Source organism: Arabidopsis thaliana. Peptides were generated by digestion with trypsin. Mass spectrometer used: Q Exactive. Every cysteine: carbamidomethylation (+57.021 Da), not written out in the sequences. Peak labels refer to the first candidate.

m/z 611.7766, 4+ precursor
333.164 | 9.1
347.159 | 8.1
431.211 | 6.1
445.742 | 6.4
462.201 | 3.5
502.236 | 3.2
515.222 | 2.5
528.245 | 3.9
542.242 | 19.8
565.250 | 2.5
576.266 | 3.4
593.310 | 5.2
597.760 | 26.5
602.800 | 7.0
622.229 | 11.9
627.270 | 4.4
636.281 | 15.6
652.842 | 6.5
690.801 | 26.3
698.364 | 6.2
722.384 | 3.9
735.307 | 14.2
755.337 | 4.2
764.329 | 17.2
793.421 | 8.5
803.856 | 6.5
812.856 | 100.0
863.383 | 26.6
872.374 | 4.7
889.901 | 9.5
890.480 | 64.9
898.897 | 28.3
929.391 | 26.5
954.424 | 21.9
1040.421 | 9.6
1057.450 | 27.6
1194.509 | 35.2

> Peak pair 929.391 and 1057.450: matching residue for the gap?
The residue mass of glutamine (Q) is 128.059, which matches the gap of 128.059.

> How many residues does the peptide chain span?
21 amino acid residues.

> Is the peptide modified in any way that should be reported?
No.

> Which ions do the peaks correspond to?
y4 at 462.201 | y5 at 622.229 | y6 at 735.307 | y7 at 872.374 | y8 at 929.391 | y9 at 1057.450 | y10 at 1194.509 | y10^2 at 597.760 | y11^2 at 690.801 | y12^2 at 764.329 | y13^2 at 812.856 | y13^3 at 542.242 | y14^2 at 863.383 | y15^2 at 898.897 | y19^4 at 565.250 | y9-NH3 at 1040.421 | y12-H2O^2 at 755.337 | y13-H2O^2 at 803.856 | y15-H2O^2 at 889.901 | y16-NH3^2 at 954.424 | b5-H2O at 502.236 | internal PFW at 431.211

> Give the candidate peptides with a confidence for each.
VSEGFQATPFWHQGHICDDGR
Estimated confidence: 99%